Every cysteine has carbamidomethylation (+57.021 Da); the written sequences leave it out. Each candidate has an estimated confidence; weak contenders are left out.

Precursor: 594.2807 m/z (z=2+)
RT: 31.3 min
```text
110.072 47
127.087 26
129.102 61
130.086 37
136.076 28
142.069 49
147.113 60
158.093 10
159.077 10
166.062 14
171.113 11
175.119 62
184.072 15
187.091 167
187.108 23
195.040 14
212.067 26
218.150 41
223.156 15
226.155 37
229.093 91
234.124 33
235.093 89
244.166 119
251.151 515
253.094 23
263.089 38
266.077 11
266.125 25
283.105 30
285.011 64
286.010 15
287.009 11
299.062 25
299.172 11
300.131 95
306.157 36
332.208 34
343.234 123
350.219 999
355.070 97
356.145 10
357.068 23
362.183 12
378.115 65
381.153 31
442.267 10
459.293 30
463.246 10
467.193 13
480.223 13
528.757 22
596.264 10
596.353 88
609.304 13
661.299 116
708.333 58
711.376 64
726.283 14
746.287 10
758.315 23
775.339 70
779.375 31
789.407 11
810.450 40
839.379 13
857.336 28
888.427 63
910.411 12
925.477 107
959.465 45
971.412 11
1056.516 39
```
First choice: MMDVDHQIAK
Posterior probability: 99%
Modifications: none
Monoisotopic mass: 1186.5475 Da
Error: -0.5 ppm
Bond coverage: 9 of 9
From protein: T-complex protein 1 subunit epsilon (CCT5, P48643)
Residues: 80-89
Protein's organism: Homo sapiens
Observed mass: 1186.547 Da
Annotated peaks:
imm. H 110.072
y1-H2O 129.102
y1-NH3 130.086
y1 147.113
y2 218.150
a2 235.093
b2 263.089
b3 378.115
y4-NH3 442.267
y4 459.293
y8(2+) 463.246
y9(2+) 528.757
y5 596.353
y6 711.376
y7 810.450
b7 857.336
y8 925.477
y9 1056.516

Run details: The sample was obtained from Homo sapiens. The data were collected using HCD fragmentation.